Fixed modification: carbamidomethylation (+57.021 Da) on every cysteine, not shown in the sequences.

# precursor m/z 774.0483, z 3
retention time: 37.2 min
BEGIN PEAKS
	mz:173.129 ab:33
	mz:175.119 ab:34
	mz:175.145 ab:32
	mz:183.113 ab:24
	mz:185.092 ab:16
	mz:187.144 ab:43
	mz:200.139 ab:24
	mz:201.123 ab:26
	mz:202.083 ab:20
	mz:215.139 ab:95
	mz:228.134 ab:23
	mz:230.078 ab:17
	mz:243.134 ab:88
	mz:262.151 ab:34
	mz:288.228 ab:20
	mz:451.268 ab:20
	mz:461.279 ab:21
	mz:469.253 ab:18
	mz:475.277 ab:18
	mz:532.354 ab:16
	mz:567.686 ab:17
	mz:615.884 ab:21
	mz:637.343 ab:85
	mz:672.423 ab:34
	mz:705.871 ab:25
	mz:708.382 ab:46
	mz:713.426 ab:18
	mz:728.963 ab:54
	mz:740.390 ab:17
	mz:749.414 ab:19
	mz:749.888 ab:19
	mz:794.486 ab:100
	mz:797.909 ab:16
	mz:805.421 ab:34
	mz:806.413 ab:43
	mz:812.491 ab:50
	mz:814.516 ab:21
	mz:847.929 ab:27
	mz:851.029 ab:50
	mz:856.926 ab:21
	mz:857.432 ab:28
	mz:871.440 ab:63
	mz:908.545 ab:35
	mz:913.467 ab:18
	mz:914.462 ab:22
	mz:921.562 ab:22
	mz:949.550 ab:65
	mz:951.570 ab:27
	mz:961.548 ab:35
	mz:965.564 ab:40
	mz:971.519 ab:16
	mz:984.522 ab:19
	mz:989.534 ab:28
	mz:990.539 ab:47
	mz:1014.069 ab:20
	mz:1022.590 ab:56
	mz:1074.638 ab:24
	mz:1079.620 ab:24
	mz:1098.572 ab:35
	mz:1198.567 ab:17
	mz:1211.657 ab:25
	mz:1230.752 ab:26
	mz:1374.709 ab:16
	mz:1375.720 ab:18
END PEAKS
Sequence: LEVSEDCLYLNIYAPAHANK, 0.90
PTMs: only the fixed ones
Molecular formula: C103H158N26O33S
Mass error: +1.1 ppm
Bond coverage: 9 of 19
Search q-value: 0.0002
Order taken from the database: L1-E2, V3-L8, P15-A16, H17-K20
Peak labels:
m/z 215.14: a2
m/z 243.13: b2
m/z 469.25: y4
m/z 637.34: y6
m/z 708.38: y7
m/z 871.44: y8
m/z 984.52: y9
m/z 1098.57: y10
m/z 1211.66: y11
m/z 1374.71: y12
m/z 1375.72: y12 M+1

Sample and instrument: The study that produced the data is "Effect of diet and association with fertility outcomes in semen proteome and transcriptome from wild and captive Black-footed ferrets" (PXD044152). The sample comes from Mustela nigripes. Semen from wild and captive black-footed ferrets kept on different diets (wild prairie dog diet, control horsemeat diet, vitamin E supplemented diet, carcass diet) was profiled by proteomics and transcriptomics to explore links between diet, captivity and fertility. For proteomics, semen from animals of the same diet group was pooled because protein amounts were small. Sample conditions: material: semen (pooled by diet group); method: C18 nanoLC 60 min, Orbitrap Exploris 480, data-dependent acquisition. Protease: trypsin.